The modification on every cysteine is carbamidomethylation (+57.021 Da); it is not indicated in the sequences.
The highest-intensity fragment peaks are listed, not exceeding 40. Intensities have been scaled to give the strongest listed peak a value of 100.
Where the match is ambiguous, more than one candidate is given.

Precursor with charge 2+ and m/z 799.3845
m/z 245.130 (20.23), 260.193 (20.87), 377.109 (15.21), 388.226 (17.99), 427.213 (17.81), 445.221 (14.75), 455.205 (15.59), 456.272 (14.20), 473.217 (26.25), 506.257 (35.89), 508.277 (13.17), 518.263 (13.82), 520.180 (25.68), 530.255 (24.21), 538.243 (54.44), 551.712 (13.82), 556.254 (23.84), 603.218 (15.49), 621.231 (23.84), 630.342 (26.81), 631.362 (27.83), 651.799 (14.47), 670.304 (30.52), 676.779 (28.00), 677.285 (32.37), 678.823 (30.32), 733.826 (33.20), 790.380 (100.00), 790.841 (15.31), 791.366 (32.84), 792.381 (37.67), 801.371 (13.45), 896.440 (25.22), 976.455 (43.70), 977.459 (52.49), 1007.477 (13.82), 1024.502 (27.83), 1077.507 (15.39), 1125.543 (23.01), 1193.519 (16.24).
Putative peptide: EIETTQNYLMDIK
Assignment confidence: fairly confident
PTMs: none | Molecular formula: C69H112N16O25S | Error: -10.1 ppm | Cleavages seen: 5 of 12 | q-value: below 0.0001 | Stretches of unproven order: E1-T4, N7-L9, M10-D11, I12-K13
Fragment assignments: 790.380 (p-18^2+); 506.257 (y_4); 1024.502 (y_8); 473.217 (b_4); 896.440 (y_7); 556.254 (b_5-18); 1125.543 (y_9); 260.193 (y_2); 455.205 (b_4-18); 445.221 (a_4); 1007.477 (y_8-17)
Likely interfering peptide: MLCDTWCIEAAAR [z=2] - 245.130 (b_2); 388.226 (y_4); 520.180 (b_4); 621.231 (b_5); 976.455 (y_8)

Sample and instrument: Experimental condition: organism: Macaca fascicularis; material: sperm. Proteins were subjected to digestion with trypsin. The mass spectrometer used for acquisition was timsTOF Pro.